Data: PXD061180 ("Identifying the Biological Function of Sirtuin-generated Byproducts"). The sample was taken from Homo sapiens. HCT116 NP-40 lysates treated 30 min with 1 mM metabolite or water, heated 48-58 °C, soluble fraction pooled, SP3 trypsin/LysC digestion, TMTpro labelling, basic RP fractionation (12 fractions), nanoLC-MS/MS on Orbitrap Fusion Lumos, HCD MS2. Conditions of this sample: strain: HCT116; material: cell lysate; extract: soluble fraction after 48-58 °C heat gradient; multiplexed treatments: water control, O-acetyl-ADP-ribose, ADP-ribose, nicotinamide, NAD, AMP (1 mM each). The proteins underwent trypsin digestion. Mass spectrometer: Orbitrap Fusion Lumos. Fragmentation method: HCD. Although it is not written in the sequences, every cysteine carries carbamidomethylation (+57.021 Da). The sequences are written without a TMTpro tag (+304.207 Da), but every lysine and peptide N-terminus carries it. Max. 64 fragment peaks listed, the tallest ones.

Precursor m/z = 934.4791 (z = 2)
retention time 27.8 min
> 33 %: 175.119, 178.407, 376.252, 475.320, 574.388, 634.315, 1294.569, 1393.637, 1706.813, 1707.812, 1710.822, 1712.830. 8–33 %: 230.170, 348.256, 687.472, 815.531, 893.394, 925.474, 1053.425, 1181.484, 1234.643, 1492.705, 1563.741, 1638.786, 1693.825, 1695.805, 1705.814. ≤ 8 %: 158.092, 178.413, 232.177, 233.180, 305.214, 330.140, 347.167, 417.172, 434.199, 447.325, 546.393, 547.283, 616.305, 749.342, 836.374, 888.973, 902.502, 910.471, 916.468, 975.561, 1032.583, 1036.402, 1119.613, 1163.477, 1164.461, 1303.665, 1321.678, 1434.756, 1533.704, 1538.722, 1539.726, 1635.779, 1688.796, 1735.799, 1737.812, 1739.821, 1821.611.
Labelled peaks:
175.119	y1
347.167	y3
434.199	y4
547.283	y5
634.315	y6
749.342	y7
836.374	y8
893.394	y9
1053.425	y10
1181.484	y11
1294.569	y12
1393.637	y13
1492.705	y14
376.252	b1
475.320	b2
574.388	b3
687.472	b4
815.531	b5
975.561	b6
1032.583	b7
1119.613	b8
1234.643	b9
1321.678	b10
1434.756	b11
1693.825	b14
158.092	y1-NH3
330.140	y3-NH3
417.172	y4-NH3
616.305	y6-H2O
1036.402	y10-NH3
1163.477	y11-H2O
1164.461	y11-NH3
1303.665	b10-H2O
348.256	a1
447.325	a2
546.393	a3
925.474	p-H2O(2+)
305.214	whole tag
Top candidate: AVVLQCGSDSLSGDR 99%
Formula: C70[13C]7H131N21[15N]2O28S | Precursor mass error: +0.3 ppm | Matched intensity: 57% | Cleavages seen: 13 of 14 | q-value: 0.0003 | Protein match: Histone deacetylase 1 (HDAC1, Q13547) | Observed mass: 1866.944 Da | Cleavage: one end was not made by the enzyme | Order taken from the database: G13-D14